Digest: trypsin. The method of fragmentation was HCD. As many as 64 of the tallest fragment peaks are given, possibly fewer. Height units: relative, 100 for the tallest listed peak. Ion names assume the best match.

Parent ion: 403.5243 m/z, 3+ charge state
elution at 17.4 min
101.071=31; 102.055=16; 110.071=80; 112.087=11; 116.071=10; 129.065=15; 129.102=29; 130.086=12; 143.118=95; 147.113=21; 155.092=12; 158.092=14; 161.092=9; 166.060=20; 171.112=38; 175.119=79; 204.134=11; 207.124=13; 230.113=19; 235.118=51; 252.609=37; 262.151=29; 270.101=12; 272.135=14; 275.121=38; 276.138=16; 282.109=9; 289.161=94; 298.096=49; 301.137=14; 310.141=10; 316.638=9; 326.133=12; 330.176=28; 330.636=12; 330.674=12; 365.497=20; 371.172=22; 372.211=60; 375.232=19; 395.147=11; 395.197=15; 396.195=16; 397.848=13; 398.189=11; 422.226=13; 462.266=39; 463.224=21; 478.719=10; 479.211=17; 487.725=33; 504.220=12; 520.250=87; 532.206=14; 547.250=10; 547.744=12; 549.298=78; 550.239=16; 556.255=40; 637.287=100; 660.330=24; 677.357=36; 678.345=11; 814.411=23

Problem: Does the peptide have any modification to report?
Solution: Yes. What should be reported: carbamidomethylation on C3.

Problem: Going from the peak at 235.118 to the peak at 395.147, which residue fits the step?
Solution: The separation is 160.029, consistent with cysteine (C) with carbamidomethylation at residue mass 160.031.

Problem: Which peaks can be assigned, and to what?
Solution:
y1: 175.119
y2: 262.151
y3: 375.232
y4: 462.266
y5: 549.298
y6: 677.357
y7: 814.411
y8++: 487.725
y9++: 556.255
y9+++: 371.172
b2: 235.118
b3: 395.147
b4: 532.206
b5++: 330.636
y1-NH3: 158.092
y6-NH3: 660.330
y6-H2O++: 330.176
y8-H2O++: 478.719
y8-NH3++: 479.211
y9-H2O++: 547.250
y9-NH3++: 547.744
a2: 207.124
p-NH3+++: 397.848
immonium Q: 101.071
immonium H: 110.071
immonium R-NH3: 112.087

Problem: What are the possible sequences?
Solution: PHC(cam)HQSSLSR
Match confidence: 0.99